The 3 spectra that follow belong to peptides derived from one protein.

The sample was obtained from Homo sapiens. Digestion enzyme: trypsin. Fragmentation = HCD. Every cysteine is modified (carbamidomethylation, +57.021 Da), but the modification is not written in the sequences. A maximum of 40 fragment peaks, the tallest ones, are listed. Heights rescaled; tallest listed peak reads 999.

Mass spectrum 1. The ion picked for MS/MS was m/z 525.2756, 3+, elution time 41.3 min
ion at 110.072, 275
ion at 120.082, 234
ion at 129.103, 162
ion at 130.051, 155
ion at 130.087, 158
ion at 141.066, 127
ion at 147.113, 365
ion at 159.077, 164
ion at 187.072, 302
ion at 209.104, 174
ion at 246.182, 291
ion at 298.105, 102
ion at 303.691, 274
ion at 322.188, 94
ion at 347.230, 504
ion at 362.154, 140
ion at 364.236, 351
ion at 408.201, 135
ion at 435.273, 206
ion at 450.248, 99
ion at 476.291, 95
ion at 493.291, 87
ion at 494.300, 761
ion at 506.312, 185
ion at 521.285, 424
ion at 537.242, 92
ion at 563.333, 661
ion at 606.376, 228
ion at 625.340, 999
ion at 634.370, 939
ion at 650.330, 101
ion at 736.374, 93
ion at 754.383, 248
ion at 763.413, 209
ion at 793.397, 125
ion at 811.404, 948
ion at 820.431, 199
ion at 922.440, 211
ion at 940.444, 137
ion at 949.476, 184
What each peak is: [(147.113, "y1+"), (246.182, "y2+"), (347.230, "y3+"), (494.300, "y4+"), (625.340, "y5+"), (754.383, "y6+"), (811.404, "y7+"), (940.444, "y8+"), (364.236, "b3+"), (435.273, "b4+"), (506.312, "b5+"), (563.333, "b6+"), (634.370, "b7+"), (763.413, "b8+"), (820.431, "b9+"), (949.476, "b10+"), (129.103, "y1-H2O+"), (130.087, "y1-NH3+"), (476.291, "y4-H2O+"), (736.374, "y6-H2O+"), (793.397, "y7-H2O+"), (922.440, "y8-H2O+"), (606.376, "a7+"), (159.077, "int Q[+0.9840]G-CO"), (187.072, "int Q[+0.9840]G"), (209.104, "int HA"), (322.188, "int LHA"), (110.072, "imm. H"), (120.082, "imm. F")]
Assignment: ILHAAGAQ[+0.9840]GEMFTVK
Confidence in the match: confident

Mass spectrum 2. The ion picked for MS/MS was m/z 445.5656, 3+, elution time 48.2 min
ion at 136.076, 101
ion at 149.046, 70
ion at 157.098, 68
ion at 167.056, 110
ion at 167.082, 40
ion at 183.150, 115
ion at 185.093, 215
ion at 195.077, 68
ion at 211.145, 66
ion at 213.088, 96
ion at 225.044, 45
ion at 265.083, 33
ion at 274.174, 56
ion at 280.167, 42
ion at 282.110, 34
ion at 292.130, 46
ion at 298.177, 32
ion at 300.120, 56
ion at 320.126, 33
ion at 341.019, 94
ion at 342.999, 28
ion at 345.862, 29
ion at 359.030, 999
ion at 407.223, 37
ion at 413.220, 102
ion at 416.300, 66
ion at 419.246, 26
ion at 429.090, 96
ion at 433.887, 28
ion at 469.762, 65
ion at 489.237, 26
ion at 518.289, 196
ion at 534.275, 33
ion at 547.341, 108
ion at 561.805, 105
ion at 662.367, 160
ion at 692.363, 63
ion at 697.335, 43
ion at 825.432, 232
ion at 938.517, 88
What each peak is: [(416.300, "y3+"), (547.341, "y4+"), (274.174, "y4++"), (662.367, "y5+"), (825.432, "y6+"), (413.220, "y6++"), (938.517, "y7+"), (469.762, "y7++"), (518.289, "y8++"), (345.862, "y8+++"), (561.805, "y9++"), (407.223, "y10+++"), (213.088, "b2+"), (300.120, "b3+"), (195.077, "b2-H2O+"), (282.110, "b3-H2O+"), (185.093, "a2+"), (183.150, "int PL-CO"), (211.145, "int PL"), (280.167, "int SPL-H2O"), (298.177, "int SPL"), (489.237, "int PLYD"), (136.076, "imm. Y")]
Assignment: DPSPLYDMLRK
Confidence in the match: confident

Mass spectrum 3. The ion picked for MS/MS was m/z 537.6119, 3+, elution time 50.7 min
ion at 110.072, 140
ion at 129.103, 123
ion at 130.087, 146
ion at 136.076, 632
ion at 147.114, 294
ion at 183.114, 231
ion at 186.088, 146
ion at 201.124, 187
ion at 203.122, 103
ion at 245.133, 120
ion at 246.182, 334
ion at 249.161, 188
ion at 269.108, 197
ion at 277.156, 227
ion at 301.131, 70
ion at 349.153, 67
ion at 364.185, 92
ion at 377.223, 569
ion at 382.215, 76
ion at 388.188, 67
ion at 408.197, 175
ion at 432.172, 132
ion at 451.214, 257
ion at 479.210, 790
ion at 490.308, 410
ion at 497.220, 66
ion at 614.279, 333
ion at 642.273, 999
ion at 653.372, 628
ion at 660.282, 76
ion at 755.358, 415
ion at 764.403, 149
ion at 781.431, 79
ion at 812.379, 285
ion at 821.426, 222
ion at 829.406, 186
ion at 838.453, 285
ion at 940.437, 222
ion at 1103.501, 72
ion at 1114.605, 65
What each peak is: [(147.114, "y1+"), (246.182, "y2+"), (377.223, "y3+"), (490.308, "y4+"), (653.372, "y5+"), (781.431, "y6+"), (838.453, "y7+"), (1114.605, "y9+"), (497.220, "b4+"), (660.282, "b5+"), (129.103, "y1-H2O+"), (130.087, "y1-NH3+"), (764.403, "y6-NH3+"), (821.426, "y7-NH3+"), (479.210, "b4-H2O+"), (642.273, "b5-H2O+"), (755.358, "b6-H2O+"), (812.379, "b7-H2O+"), (940.437, "b8-H2O+"), (1103.501, "b9-H2O+"), (201.124, "a2+"), (186.088, "int GQ"), (245.133, "int IM"), (249.161, "int YL-CO"), (269.108, "int MH"), (277.156, "int YL"), (301.131, "int HY"), (349.153, "int GQY"), (408.197, "int YIM"), (432.172, "int MHY"), (110.072, "imm. H"), (136.076, "imm. Y")]
Assignment: EVMHYLGQYIMVK
Confidence in the match: confident

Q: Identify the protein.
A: Protein Mdm4 (MDM4, O15151).

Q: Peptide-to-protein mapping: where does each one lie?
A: ILHAAGAQGEMFTVK (36-50), EVMHYLGQYIMVK (51-63), DPSPLYDMLRK (94-104).

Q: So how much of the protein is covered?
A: The sequence coverage is 39 of 490 residues, equal to 8%.